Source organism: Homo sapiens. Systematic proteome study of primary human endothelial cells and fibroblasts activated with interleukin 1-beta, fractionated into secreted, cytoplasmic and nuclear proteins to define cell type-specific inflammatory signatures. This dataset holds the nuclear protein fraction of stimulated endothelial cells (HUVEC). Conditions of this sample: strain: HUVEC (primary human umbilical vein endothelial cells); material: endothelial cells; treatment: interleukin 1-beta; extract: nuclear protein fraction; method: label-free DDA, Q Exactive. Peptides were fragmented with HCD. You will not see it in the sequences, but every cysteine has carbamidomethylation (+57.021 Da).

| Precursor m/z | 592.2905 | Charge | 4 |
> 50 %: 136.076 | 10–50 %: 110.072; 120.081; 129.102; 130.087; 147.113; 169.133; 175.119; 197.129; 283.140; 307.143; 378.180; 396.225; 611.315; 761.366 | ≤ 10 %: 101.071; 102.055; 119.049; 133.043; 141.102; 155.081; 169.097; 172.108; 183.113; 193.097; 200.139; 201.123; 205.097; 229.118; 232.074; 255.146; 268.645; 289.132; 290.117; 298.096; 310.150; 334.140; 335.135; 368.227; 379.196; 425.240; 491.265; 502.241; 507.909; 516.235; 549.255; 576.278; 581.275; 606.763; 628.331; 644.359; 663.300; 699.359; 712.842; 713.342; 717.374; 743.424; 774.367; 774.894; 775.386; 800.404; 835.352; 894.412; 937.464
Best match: PGQISAGYAPVLDCHTAHIACK, high, 99%
Modifications: only the fixed ones | Calculated mass: 2365.1307 Da | Mass error: +0.9 ppm | Explained intensity: 75% | Bond coverage: 18 of 21 | Protein: Elongation factor 1-alpha 1 (EEF1A1, P68104) | Order not fixed by the main ion series: P1-G2, S5-G7
What each peak is: 101.07 imm(Q), 110.07 imm(H), 129.10 y1-H2O+, 130.09 y1-NH3+, 133.04 imm(C(cam)), 136.08 imm(Y), 141.10 internal AP-CO, 147.11 y1+, 155.08 b2+, 169.10 internal AP, 169.13 internal PV-CO, 183.11 internal IS-H2O, 197.13 internal PV, 201.12 internal IS, 229.12 internal LD, 232.07 internal AC, 255.15 a3+, 283.14 b3+, 289.13 y2-H2O+, 290.12 y2-NH3+, 298.10 internal CH, 307.14 y2+, 310.15 internal HTA, 368.23 a4+, 378.18 y3+, 379.20 b4-NH3+, 396.23 b4+, 425.24 internal PVLD, 491.27 y4+, 507.91 y13+++, 549.26 y9++, 606.76 y10++, 611.32 b7+, 628.33 y5+, 663.30 y11++, 699.36 y6+, 712.84 y12++, 713.34 y12++ M+1, 761.37 y13++, 774.37 b8+, 800.40 y7+, 937.46 y8+